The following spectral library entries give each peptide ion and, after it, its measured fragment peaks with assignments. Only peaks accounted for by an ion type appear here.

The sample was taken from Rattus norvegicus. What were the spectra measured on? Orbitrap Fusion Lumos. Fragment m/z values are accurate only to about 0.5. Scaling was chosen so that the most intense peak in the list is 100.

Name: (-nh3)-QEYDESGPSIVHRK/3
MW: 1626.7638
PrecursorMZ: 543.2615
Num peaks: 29
136.08 100 imm(Y)
147.04 5 y_1
213.12 6 a_2
241.09 7 b_2
270.13 4 y_4++
303.19 10 y_2
376.12 4 a_3
418.94 28 y_7++
422.16 5 y_3-H2O
440.22 27 y_3
441.25 6 y_3 M+1
447.24 23 y_8++
490.95 39 y_9++
522.30 4 y_4-NH3
539.25 39 y_4
540.30 10 y_4 M+1
546.39 20 y_10-H2O++
555.43 14 y_10++
613.00 24 y_11++
652.34 11 y_5
653.38 6 y_5 M+1
739.41 15 y_6
740.34 8 y_6 M+1
836.50 11 y_7
837.46 7 y_7 M+1
893.46 9 y_8
894.42 5 y_8 M+1
980.47 7 y_9
981.54 5 y_9 M+1
Reliability: very high

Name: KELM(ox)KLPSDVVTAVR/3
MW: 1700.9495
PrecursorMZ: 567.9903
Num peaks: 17
157.02 60 y_1-H2O
175.07 91 y_1
240.13 32 b_2-H2O
256.09 43 y_2-H2O
371.20 47 b_3 or y_7-H2O++
446.16 96 y_4
447.18 32 y_4 M+1
472.34 44 y_9++ or b_8++
530.14 33 b_9++
545.21 100 y_5
546.11 41 y_5 M+1
644.33 38 y_6
679.28 70 b_12++
759.34 47 y_7 or b_6
846.32 42 y_8
943.38 93 y_9
944.46 59 y_9 M+1
Reliability: very high

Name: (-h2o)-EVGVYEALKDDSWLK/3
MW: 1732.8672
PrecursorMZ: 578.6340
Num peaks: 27
129.13 100 y_1-H2O
136.14 50 imm(Y)
147.08 23 y_1
159.10 20 imm(W)
183.13 55 a_2
211.11 14 b_2
242.13 7 y_2-H2O
260.24 16 y_2
268.09 6 b_3
339.20 39 a_4
367.11 9 b_4
446.41 15 y_7++
486.07 9 b_9++
533.26 14 y_4
538.44 25 y_9++
603.00 14 y_10++
648.33 8 y_5
684.54 30 y_11++
745.34 7 y_6-H2O
763.25 26 y_6
764.35 11 y_6 M+1
891.42 21 y_7
892.46 11 y_7 M+1
1004.44 12 y_8
1005.43 7 y_8 M+1
1075.59 18 y_9
1076.54 10 y_9 M+1
Reliability: very high

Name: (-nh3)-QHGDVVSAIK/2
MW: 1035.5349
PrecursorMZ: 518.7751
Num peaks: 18
129.13 68 y_1-H2O
147.04 94 y_1
221.06 100 a_2
249.13 96 b_2
260.16 38 y_2
306.10 30 b_3
331.20 15 y_3
418.23 38 y_4
421.09 89 b_4
422.22 14 b_4 M+1
619.24 51 b_6
620.09 15 b_6 M+1
688.25 53 b_7-H2O
731.34 18 y_7
759.30 18 b_8-H2O
777.26 13 b_8
788.40 36 y_8
789.57 20 y_8 M+1
Reliability: very high